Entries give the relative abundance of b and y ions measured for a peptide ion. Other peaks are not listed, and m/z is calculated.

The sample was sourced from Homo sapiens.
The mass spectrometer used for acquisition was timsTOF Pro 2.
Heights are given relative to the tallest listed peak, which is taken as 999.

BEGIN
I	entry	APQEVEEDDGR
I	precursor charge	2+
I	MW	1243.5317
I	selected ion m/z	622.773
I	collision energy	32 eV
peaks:
- 232.140 (361) = y2
- 297.156 (194) = b3
- 347.167 (347) = y3
- 426.198 (395) = b4
- 462.194 (270) = y4
- 525.267 (402) = b5
- 591.237 (708) = y5
- 654.309 (69) = b6
- 720.279 (486) = y6
- 783.352 (229) = b7
- 819.348 (999) = y7
- 948.391 (479) = y8
- 1013.406 (326) = b9
- 1076.449 (333) = y9
- 1173.502 (97) = y10
END

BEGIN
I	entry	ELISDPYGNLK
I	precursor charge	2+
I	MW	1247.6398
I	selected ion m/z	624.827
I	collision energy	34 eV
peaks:
- 374.240 (528) = y3
- 594.325 (562) = y5
- 691.377 (999) = y6
- 806.404 (126) = y7
- 893.436 (241) = y8
- 1006.520 (115) = y9
END

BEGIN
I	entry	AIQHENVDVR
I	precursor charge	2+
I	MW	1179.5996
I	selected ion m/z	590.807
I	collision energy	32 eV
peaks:
- 274.187 (690) = y2
- 313.187 (509) = b3
- 488.283 (818) = y4
- 579.289 (363) = b5
- 602.326 (581) = y5
- 731.368 (563) = y6
- 792.400 (182) = b7
- 868.427 (218) = y7
- 907.427 (200) = b8
- 996.486 (999) = y8
END

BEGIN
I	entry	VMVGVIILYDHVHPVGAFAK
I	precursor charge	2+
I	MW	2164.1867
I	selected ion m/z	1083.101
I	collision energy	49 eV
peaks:
- 365.218 (999) = y3
- 387.206 (545) = b4
- 486.274 (284) = b5
- 493.277 (329) = y5
- 592.345 (238) = y6
- 599.359 (465) = b6
- 689.398 (477) = y7
- 825.527 (454) = b8
- 826.457 (386) = y8
- 925.525 (307) = y9
- 1062.584 (272) = y10
- 1103.617 (250) = b10
- 1177.611 (148) = y11
- 1340.675 (114) = y12
END

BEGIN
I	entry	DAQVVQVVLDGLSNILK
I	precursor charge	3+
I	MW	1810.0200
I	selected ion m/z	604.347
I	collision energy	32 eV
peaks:
- 260.197 (357) = y2
- 315.130 (285) = b3
- 373.281 (171) = y3
- 414.198 (813) = b4
- 513.267 (999) = b5
- 536.324 (371) = y10^2
- 574.356 (656) = y5
- 641.325 (343) = b6
- 687.440 (143) = y6
- 740.394 (770) = b7
- 744.461 (614) = y7
- 839.462 (343) = b8
- 859.488 (799) = y8
- 972.572 (314) = y9
- 1071.641 (171) = y10
END

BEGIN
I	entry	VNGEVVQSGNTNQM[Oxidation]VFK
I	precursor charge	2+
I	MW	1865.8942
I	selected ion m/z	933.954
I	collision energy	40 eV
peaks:
- 400.183 (999) = b4
- 499.251 (533) = b5
- 540.285 (666) = y4
- 598.320 (766) = b6
- 726.378 (433) = b7
- 782.387 (633) = y6
- 813.410 (583) = b8
- 1054.499 (616) = y9
- 1269.589 (166) = y11
END

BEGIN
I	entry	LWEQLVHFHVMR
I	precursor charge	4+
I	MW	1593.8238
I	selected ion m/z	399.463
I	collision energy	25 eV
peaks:
- 405.228 (582) = y3
- 413.711 (936) = y6^2
- 542.287 (316) = y4
- 689.355 (999) = y5
- 826.414 (291) = y6
END